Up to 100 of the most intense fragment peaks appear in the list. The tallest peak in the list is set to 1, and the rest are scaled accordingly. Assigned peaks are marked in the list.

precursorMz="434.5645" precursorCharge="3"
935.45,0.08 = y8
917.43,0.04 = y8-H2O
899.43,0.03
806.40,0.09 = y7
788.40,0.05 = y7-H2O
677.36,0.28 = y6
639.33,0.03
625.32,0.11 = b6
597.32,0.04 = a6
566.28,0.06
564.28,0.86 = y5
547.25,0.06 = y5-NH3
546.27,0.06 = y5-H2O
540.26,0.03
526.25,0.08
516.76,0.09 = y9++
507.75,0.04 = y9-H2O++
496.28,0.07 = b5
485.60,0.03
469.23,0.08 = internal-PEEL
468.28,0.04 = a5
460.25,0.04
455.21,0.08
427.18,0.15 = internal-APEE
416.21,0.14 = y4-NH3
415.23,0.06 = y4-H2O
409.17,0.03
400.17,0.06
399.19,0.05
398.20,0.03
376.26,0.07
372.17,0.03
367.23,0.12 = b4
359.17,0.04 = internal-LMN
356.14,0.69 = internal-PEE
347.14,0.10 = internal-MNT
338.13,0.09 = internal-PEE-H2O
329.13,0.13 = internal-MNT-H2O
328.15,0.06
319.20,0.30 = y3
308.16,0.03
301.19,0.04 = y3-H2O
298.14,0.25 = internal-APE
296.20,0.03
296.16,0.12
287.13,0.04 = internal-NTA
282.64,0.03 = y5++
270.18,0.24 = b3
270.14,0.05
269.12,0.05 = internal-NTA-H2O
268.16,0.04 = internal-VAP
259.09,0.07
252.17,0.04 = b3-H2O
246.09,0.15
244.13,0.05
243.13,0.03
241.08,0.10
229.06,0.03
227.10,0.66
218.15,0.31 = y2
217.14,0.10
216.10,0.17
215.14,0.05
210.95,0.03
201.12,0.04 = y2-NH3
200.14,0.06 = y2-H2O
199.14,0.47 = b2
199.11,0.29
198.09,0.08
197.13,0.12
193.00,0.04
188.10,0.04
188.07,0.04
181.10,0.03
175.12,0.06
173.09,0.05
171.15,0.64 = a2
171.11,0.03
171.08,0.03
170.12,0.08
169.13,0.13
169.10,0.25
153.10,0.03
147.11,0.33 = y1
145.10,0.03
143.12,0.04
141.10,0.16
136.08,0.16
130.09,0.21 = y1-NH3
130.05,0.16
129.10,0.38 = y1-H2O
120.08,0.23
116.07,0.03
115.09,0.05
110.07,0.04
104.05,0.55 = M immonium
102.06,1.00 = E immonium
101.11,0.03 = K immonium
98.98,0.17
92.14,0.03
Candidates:
1) VVAPEELMNTAK (99%)
Molecular formula: C56H96N14O19S; Calculated mass: 1300.6697 Da; Precursor mass error: +1.5 ppm; Matched intensity: 64%; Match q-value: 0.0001; Protein match: short-chain-enoyl-CoA hydratase (crt, C7G753); Residues: 189-200; Protein's organism: Roseburia intestinalis; Observed mass: 1300.672 Da; Residues whose order the peaks leave open: M8-N9

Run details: The sample comes from Roseburia intestinalis L1-82. Sample details: strain: L1-82; genome: PRJNA30005; medium: YCFA with 0.5% glucose; time: mid-exponential phase. The digest was prepared with trypsin. For these measurements the instrument was Q Exactive and fragmentation was done by HCD.